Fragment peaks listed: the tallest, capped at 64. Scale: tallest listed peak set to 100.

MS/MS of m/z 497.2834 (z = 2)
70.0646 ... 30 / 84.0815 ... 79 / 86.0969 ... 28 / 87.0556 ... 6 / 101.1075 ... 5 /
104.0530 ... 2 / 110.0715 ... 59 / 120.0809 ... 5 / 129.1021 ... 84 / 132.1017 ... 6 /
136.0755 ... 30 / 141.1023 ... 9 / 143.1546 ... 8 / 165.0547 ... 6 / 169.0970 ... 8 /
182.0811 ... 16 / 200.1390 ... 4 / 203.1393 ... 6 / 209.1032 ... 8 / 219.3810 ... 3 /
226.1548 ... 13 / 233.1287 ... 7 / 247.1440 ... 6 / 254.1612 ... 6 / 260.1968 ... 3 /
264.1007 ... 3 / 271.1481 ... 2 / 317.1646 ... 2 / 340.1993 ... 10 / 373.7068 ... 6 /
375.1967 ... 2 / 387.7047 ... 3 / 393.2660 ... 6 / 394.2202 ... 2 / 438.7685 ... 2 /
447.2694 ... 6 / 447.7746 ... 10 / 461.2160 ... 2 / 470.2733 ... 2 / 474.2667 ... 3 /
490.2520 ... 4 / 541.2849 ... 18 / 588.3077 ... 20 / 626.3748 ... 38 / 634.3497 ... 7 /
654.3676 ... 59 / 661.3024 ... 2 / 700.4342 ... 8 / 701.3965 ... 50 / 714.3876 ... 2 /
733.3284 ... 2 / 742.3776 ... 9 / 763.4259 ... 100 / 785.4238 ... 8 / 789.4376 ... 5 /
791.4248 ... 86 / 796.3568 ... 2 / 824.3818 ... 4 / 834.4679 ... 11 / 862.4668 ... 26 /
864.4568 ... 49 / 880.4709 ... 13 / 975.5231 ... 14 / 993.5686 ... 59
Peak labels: 86.0969 (imm(L/I)), 110.0715 (imm(H)), 132.1017 (y1), 203.1393 (y2), 271.1481 (b5^2), 340.1993 (y3), 387.7047 (b7-NH3^2), 541.2849 (b5), 626.3748 (a6), 654.3676 (b6), 791.4248 (b7), 834.4679 (a8), 862.4668 (b8)
Putative peptide: GQRAQIHAL
Estimated probability: 75%
Other contenders: ARAGNAIHAI, probability 15%
More than one sequence is compatible with the scan.

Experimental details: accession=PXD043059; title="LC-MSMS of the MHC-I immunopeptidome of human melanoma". Source species: Homo sapiens. Recorded for this sample: extract: MHC class I immunoprecipitated peptides. Enzyme field: none; sample not digested. Spectrometer: orbitrap.